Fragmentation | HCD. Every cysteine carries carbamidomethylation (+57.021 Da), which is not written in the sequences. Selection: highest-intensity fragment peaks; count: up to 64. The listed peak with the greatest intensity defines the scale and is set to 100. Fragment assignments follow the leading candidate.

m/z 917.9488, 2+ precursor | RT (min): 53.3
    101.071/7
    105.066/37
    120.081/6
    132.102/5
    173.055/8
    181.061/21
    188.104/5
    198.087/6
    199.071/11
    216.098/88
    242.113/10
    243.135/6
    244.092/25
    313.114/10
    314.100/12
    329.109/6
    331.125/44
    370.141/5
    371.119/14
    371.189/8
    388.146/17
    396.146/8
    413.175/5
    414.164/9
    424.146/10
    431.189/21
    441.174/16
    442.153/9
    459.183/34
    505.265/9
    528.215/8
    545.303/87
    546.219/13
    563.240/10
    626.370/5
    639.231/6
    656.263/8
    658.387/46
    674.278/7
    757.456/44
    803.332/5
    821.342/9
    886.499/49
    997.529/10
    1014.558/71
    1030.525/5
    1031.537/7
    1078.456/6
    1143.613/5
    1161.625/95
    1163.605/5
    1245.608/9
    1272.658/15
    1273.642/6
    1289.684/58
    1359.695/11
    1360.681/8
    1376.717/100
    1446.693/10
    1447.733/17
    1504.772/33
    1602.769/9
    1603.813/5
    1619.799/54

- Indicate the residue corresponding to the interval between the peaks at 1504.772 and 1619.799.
  Observed difference: 115.027. Matching residue: aspartate (D). Residue mass: 115.027.

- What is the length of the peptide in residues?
  Number of residues: 16.

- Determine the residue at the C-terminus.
  Leucine or isoleucine, i.e. L/I.

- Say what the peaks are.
  132.10: y_1 +L, 545.30: y_4 +RQE, 658.39: y_5 +I, 757.46: y_6 +V, 886.50: y_7 +E, 1014.56: y_8 +Q, 1161.63: y_9 +F, 1289.68: y_10 +Q, 1376.72: y_11 +S, 1504.77: y_13 +GA, 1619.80: y_14 +D, 216.10: b_2 +SQ, 331.13: b_3 +D, 388.15: b_4 +G, 459.18: b_5 +A, 546.22: b_6 +S, 674.28: b_7 +Q, 821.34: b_8 +F, 1446.69: b_13, 243.14: y_2-H2O, 371.19: y_3-H2O, 997.53: y_8-NH3, 1143.61: y_9-H2O, 1272.66: y_10-NH3, 1359.70: y_11-NH3, 1602.77: y_14-NH3, 198.09: b_2-H2O, 199.07: b_2-NH3, 313.11: b_3-H2O, 314.10: b_3-NH3, 371.12: b_4-NH3, 441.17: b_5-H2O, 442.15: b_5-NH3, 656.26: b_7-H2O, 803.33: b_8-H2O, 188.10: a_2, 431.19: a_5, 173.06: int DG, 244.09: int QD, 101.07: immonium Q, 120.08: immonium F

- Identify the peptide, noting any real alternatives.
  SQDGASQFQEVIRQEL (confidence 99%)

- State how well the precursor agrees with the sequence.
  Theoretical m/z = 917.9501, thus error = -1.4 ppm.

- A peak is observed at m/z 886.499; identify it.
  m/z 886.499 corresponds to y_7, i.e. the last 7 residues (EVIRQEL), charge 1+.

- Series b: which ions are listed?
  b2, b3, b4, b5, b6, b7, b8 and b13.

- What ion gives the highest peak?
  The peak at m/z 1376.717 is assigned to y_11, which represents the last 11 residues (SQFQEVIRQEL), charge 1+.